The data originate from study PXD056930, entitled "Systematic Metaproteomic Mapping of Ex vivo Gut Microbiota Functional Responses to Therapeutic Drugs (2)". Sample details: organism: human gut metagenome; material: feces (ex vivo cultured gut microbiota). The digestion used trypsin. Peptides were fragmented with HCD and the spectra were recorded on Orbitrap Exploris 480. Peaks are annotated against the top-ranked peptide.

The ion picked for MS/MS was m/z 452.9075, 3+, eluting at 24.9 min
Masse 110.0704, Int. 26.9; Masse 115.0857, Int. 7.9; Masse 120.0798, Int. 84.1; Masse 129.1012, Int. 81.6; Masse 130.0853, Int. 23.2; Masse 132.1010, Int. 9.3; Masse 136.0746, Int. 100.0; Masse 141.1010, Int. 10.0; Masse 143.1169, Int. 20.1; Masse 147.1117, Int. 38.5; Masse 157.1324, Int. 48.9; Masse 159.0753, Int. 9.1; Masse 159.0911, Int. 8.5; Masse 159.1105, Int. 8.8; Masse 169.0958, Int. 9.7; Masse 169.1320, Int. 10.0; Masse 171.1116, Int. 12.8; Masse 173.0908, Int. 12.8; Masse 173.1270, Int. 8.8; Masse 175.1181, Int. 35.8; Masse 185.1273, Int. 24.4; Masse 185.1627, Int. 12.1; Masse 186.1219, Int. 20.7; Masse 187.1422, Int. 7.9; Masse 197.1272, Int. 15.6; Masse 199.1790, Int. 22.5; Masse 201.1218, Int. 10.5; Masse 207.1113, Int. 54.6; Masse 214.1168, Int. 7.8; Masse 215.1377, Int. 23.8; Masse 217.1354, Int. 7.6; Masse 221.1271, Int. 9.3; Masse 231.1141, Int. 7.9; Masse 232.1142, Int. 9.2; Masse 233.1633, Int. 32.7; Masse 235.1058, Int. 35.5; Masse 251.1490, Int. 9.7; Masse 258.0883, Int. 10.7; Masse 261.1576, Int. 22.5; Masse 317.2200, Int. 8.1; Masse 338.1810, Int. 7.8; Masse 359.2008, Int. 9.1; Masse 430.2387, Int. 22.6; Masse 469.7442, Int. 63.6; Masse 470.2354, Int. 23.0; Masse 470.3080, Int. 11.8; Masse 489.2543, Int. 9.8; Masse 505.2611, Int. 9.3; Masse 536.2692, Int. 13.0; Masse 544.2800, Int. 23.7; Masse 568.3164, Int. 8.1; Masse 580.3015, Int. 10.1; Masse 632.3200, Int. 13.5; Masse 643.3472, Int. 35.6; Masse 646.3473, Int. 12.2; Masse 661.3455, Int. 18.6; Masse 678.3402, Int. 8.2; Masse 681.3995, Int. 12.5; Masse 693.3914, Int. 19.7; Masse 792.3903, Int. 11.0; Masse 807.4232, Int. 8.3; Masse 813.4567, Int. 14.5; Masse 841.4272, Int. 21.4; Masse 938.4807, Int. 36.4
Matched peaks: 110.0704 [imm. H], 129.1012 [y1-H2O], 130.0853 [y1-NH3], 136.0746 [imm. Y], 147.1117 [y1], 157.1324 [a2], 159.1105 [y3^2+], 185.1273 [b2], 317.2200 [y3], 469.7442 [y8^2+], 505.2611 [y9^2+], 568.3164 [y5], 681.3995 [y6], 841.4272 [y7], 938.4807 [y8]
Suggested sequence: IAYAPC[Carbamidomethyl]INHGLK
Posterior probability: 50%
Not ruled out: IAYAPC[Carbamidomethyl]INHGIK 50%